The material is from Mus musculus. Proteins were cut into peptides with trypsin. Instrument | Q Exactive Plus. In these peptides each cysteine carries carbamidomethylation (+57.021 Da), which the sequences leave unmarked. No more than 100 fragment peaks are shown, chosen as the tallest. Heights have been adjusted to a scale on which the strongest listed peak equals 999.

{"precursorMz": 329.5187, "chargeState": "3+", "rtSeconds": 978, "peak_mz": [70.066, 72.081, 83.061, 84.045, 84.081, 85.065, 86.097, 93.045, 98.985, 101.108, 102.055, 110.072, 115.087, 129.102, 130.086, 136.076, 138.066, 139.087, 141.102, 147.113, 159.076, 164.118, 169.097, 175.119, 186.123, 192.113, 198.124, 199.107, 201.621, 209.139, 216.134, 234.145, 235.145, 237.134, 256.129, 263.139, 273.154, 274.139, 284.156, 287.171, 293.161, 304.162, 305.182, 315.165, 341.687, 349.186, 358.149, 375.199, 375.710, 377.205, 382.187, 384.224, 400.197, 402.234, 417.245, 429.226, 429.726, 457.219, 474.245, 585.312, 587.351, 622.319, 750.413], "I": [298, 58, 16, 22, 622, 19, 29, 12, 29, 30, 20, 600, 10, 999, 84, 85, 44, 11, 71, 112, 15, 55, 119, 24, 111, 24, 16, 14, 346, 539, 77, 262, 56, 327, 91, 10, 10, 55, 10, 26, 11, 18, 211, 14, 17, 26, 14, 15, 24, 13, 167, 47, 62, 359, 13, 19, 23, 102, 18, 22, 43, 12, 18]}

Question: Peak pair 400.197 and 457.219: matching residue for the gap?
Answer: Spacing 57.022 -> glycine (G), residue mass 57.021.

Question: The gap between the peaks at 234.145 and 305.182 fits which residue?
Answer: Taking the difference yields 71.037, in agreement with alanine (A), residue mass 71.037.

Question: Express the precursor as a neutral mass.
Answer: 985.534 Da, which is the difference m/z − 1.00728 multiplied by 3.

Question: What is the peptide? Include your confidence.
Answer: HVYGKPASK
Match probability: 99%

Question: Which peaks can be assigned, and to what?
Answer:
70.07,P immonium
72.08,V immonium
84.08,K-NH3 immonium
101.11,K immonium
110.07,H immonium
129.10,y1-H2O+
130.09,y1-NH3+
136.08,Y immonium
141.10,int(PA-CO)
147.11,y1+
159.08,int(AS)
169.10,int(PA)
186.12,int(GK)
201.62,y4++
209.14,a2+
216.13,y2-H2O+
234.15,y2+
235.15,int(VY-CO)
237.13,b2+
256.13,int(PAS)
263.14,int(VY)
284.16,b5-H2O++
287.17,y3-H2O+
293.16,b5++
305.18,y3+
341.69,b6++
349.19,int(YGK)
375.71,y7++
377.21,b7++
382.19,b3-H2O+
384.22,y4-H2O+
400.20,b3+
402.23,y4+
429.23,a4+
457.22,b4+
585.31,b5+
587.35,y6+
750.41,y7+

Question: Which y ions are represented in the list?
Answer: y1, y2, y3, y4, y6 and y7.

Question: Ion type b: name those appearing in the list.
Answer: b2, b3, b4, b5, b6 and b7.

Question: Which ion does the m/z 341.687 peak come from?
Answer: m/z 341.687 represents b6++, namely the first 6 residues (HVYGKP), charge 2+.

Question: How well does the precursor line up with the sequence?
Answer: Error in ppm: -0.2 (calculated m/z 329.5188).